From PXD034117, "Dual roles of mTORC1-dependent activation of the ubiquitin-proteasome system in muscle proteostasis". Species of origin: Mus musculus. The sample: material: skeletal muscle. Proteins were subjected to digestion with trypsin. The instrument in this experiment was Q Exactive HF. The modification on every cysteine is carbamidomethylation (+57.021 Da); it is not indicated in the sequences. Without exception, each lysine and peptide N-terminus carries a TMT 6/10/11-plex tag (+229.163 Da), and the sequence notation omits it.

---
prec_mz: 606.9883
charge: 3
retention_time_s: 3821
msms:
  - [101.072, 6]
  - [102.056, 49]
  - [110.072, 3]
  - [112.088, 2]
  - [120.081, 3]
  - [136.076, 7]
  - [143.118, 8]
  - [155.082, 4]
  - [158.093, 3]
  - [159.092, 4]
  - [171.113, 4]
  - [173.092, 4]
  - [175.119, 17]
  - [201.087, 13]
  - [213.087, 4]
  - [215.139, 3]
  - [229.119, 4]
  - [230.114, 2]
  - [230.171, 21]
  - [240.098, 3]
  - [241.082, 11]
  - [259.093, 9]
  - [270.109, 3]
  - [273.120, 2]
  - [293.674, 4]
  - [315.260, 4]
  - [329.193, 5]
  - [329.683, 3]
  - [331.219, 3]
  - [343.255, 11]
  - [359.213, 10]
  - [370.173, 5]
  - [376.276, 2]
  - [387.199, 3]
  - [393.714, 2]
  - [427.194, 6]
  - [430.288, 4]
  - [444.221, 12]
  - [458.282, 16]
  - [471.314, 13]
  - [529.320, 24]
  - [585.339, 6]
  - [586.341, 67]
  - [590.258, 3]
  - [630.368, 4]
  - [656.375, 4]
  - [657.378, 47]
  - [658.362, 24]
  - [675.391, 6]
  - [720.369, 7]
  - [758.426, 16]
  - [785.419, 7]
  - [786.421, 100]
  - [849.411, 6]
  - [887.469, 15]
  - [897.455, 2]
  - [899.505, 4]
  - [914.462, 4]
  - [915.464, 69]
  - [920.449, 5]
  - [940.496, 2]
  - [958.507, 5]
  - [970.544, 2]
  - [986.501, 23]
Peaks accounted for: 175.119 [y1 +R]; 387.199 [y3 +PD]; 444.221 [y4 +G]; 720.369 [y6 +IY]; 849.411 [y7 +E]; 920.449 [y8 +A]; 359.213 [b1 +E]; 458.282 [b2 +V]; 529.320 [b3 +A]; 658.362 [b4 +E]; 786.421 [b5 +Q]; 899.505 [b6 +L]; 970.544 [b7 +A]; 158.093 [y1-NH3]; 273.120 [y2-NH3]; 370.173 [y3-NH3]; 427.194 [y4-NH3]; 590.258 [y5-NH3]; 331.219 [a1]; 430.288 [a2]; 630.368 [a4]; 758.426 [a5]; 270.109 [int. GPD]; 101.072 [Imm-Q]; 102.056 [Imm-E]; 112.088 [Imm-R-NH3]; 136.076 [Imm-Y]; 230.171 [cleaved tag]
Potential peptides: {"EVAEQLAEIYGPDR": "very high"}
Monoisotopic mass: 1817.9362 Da; Precursor mass error: +3.8 ppm; Explained intensity: 49%; Backbone bonds with an ion: 11 of 13; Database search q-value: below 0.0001; From protein: Dolichol-phosphate mannosyltransferase subunit 1 (Dpm1, O70152); Location: 73-86; Species: Mus musculus; Neutral mass: 1817.943 Da; Order not shown by the fragments: I9-Y10, P12-D13